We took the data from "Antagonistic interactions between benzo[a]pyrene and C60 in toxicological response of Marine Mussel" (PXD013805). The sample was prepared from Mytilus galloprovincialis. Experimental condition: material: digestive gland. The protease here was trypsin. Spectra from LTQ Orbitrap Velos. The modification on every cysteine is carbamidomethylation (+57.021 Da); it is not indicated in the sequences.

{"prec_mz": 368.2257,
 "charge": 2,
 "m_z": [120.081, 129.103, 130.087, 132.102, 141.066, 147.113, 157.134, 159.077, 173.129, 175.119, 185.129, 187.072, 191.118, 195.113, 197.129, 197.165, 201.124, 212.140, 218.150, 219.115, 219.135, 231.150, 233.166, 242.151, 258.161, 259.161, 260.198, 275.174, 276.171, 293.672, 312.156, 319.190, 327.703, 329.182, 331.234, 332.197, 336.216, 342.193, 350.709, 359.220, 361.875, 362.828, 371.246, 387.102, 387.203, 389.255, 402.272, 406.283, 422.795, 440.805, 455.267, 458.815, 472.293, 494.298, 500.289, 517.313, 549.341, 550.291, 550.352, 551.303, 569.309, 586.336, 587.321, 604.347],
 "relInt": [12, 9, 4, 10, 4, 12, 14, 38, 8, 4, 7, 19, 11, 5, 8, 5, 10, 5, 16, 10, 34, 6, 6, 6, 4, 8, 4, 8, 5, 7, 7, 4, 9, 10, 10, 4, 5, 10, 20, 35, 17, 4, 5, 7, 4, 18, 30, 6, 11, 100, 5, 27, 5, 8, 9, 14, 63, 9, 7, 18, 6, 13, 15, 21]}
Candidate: AIGSFIK 0.80; LAGFISK 0.10
More than one sequence is compatible with the scan.
Measured neutral mass: 734.437 Da
Ions assigned under the best match: immonium F = 120.081, y1-18 = 129.103, y1-17 = 130.087, y1 = 147.113, a2 = 157.134, b2 = 185.129, b3 = 242.151, y2 = 260.198, b4 = 329.182, precursor-18^2 = 359.220, y3-18 = 389.255, y4 = 494.298